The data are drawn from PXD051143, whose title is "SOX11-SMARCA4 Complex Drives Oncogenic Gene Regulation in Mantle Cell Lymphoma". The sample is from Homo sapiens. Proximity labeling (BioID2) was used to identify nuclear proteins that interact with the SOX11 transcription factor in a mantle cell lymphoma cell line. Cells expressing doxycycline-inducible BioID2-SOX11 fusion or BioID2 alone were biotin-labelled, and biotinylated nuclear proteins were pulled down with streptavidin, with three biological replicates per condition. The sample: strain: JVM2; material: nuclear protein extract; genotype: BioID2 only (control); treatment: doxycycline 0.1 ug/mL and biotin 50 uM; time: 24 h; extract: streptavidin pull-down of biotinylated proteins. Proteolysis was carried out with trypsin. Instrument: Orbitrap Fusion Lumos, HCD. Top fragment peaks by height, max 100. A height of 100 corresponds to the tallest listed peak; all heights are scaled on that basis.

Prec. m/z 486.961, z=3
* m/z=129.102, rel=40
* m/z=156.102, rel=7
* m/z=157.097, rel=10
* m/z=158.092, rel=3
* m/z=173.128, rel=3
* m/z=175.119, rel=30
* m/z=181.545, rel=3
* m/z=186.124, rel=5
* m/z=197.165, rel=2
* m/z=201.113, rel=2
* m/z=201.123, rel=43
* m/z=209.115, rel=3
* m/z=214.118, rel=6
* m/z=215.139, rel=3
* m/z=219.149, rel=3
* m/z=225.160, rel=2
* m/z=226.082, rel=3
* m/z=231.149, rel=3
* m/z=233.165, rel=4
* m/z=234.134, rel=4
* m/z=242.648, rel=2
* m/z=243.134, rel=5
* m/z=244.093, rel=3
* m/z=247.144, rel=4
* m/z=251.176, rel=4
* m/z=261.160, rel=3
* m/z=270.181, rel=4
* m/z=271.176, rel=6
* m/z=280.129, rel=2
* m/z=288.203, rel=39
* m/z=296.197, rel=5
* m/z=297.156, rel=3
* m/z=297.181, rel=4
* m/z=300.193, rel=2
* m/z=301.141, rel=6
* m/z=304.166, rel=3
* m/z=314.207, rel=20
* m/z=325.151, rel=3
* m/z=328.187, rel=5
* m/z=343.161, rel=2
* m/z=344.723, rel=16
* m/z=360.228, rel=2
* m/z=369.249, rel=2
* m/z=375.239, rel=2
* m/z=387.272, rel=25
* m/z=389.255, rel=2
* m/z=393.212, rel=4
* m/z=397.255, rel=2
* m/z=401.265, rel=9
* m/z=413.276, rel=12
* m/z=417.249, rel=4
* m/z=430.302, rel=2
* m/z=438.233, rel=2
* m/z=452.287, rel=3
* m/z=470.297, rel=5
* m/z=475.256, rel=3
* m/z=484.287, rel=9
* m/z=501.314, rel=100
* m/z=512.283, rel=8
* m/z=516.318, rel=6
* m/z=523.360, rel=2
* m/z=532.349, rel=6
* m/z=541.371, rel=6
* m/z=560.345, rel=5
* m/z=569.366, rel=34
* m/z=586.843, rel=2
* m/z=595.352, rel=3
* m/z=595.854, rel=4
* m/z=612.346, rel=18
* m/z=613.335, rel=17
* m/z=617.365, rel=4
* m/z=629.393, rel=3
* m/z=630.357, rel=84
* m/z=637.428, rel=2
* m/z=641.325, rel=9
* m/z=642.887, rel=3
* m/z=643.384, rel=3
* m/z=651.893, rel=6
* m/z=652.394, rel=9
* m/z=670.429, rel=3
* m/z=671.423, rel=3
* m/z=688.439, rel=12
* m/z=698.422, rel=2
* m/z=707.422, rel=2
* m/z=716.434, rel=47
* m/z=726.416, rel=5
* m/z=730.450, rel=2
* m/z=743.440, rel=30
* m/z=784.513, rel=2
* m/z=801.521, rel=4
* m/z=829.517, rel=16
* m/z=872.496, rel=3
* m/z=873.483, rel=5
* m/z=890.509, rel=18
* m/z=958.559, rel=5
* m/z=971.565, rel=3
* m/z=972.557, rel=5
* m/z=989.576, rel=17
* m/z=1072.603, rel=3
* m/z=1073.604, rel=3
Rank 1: GVLK(+72.02)VFLENVIR
Probability: 75%
Not ruled out: something unlisted (prob. 25%)
Ions assigned:
175.119  y1
288.203  y2
387.272  y3
501.314  y4
630.357  y5
743.440  y6
890.509  y7
989.576  y8
595.352  y9²⁺
651.893  y10²⁺
157.097  b2
270.181  b3
470.297  b4
569.366  b5
716.434  b6
829.517  b7
958.559  b8
1072.603  b9
642.887  b11²⁺
158.092  y1-NH3
271.176  y2-NH3
484.287  y4-NH3
242.648  y4-NH3²⁺
612.346  y5-H2O
613.335  y5-NH3
726.416  y6-NH3
872.496  y7-H2O
873.483  y7-NH3
971.565  y8-H2O
972.557  y8-NH3
586.843  y9-NH3²⁺
643.384  y10-NH3²⁺
452.287  b4-H2O
698.422  b6-H2O
129.102  a2
541.371  a5
688.439  a6
801.521  a7
186.124  int. NV-CO
214.118  int. NV
215.139  int. LE-CO
219.149  int. VF-CO
226.082  int. EN-H2O
233.165  int. FL-CO
243.134  int. LE
244.093  int. EN
247.144  int. VF
261.160  int. FL
300.193  int. K(+72.02)V
314.207  int. LK(+72.02)
325.151  int. ENV-H2O
343.161  int. ENV
360.228  int. VFL
413.276  int. VLK(+72.02)
560.345  int. LK(+72.02)VF
595.854  y9²⁺ isotope
652.394  y10²⁺ isotope
1073.604  b9 isotope